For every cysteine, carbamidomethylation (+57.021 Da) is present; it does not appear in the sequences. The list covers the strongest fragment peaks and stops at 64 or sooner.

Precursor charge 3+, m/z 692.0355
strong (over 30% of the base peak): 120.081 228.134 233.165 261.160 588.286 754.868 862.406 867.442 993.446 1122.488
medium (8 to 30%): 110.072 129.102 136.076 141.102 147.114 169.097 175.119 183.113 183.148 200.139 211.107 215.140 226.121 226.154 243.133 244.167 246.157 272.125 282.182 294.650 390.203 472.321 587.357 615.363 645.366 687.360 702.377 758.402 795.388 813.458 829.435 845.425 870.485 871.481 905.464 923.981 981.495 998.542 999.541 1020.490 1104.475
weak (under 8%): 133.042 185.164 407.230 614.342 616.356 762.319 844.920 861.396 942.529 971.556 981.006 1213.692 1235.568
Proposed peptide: no reliable match
Observed mass: 2073.085 Da

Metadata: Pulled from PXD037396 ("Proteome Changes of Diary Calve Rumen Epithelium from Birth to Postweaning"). Biological source: Bos taurus. Experimental condition: strain: Holstein; material: rumen epithelium. Enzyme: trypsin. Instrument: Q Exactive HF, HCD.